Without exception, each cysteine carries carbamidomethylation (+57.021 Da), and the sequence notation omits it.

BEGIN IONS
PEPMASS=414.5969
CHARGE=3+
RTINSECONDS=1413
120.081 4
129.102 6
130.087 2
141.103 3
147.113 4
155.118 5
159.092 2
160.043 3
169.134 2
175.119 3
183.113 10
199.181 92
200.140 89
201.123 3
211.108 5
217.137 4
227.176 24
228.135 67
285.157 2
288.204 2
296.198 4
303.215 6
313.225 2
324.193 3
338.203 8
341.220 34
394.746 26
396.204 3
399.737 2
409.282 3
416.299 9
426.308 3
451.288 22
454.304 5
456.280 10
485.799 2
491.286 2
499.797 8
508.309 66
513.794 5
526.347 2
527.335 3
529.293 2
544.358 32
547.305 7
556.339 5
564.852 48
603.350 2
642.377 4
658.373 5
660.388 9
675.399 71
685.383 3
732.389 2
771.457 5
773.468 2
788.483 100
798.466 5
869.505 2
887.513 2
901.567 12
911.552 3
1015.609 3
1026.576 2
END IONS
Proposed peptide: LLNILMQLRK
Reliability: almost certain
PTMs: none
Theoretical neutral mass: 1240.7689 Da
Mass error: -0.1 ppm
Share of listed intensity explained: 86%
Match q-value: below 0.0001
Order not shown by the fragments: none
Ion assignments: {"y1-18": 129.102, "y1-17": 130.087, "y1": 147.113, "a2": 199.181, "y3-17(2+)": 200.140, "b2": 227.176, "int. LN": 228.135, "y2": 303.215, "a3": 313.225, "b3-17": 324.193, "y5(2+)": 338.203, "b3": 341.220, "y6(2+)": 394.746, "y3": 416.299, "a4": 426.308, "y7(2+)": 451.288, "b4": 454.304, "y8-17(2+)": 499.797, "y8(2+)": 508.309, "y4-18": 526.347, "y4-17": 527.335, "int. MQLR": 529.293, "y4": 544.358, "y9-17(2+)": 556.339, "y9(2+)": 564.852, "y5-17": 658.373, "y5": 675.399, "y6-17": 771.457, "y6": 788.483, "y7": 901.567, "y8": 1015.609}

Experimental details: The sample comes from Mus musculus. Sample conditions: material: chromatoid body from testis; genotype: control (Smg6 floxed, Ngn3-Cre negative); extract: DDX4 immunoprecipitation (chromatoid body isolation). Proteins were cut into peptides with trypsin. The instrument was LTQ Orbitrap Elite, and the fragmentation method was HCD.